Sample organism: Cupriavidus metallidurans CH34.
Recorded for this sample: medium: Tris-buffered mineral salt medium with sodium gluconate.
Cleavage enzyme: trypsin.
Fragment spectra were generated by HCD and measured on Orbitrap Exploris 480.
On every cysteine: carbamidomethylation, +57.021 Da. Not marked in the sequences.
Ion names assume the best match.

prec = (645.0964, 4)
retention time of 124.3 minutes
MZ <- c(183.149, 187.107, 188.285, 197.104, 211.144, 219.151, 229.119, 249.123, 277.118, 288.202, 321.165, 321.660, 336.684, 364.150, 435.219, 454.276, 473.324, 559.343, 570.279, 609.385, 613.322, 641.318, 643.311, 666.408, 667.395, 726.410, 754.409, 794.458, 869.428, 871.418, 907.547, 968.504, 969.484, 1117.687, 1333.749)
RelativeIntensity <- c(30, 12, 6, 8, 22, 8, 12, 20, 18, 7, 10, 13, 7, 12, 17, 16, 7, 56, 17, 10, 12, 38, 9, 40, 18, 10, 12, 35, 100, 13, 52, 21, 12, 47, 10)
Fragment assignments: [(183.149, "internal PI-CO"), (197.104, "b2-NH3"), (211.144, "internal PI"), (229.119, "internal ID"), (249.123, "internal FE-CO"), (277.118, "internal FE"), (288.202, "y2"), (321.165, "b7++"), (364.150, "internal FES"), (435.219, "b9++"), (454.276, "y8++"), (559.343, "y10++"), (570.279, "b6"), (609.385, "y5"), (613.322, "a7"), (641.318, "b7"), (666.408, "y6"), (667.395, "y12++"), (726.410, "a8"), (754.409, "b8"), (794.458, "y7"), (869.428, "b9"), (907.547, "y8"), (968.504, "b10"), (1117.687, "y10"), (1333.749, "y12")]
Leading candidate: GRPGMAAIDVFESEPILQGHALLR
Match confidence: 0.99
PTMs: none
Calculated mass: 2576.3533 Da
Error: +1.2 ppm
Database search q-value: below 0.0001
From protein: Glyoxylate reductase (gyaR, Q1LHC6)
Organism: Cupriavidus metallidurans
Order taken from the database: G1-A6, F11-E12, S13-E14, P15-I16, H20-L22, L23-R24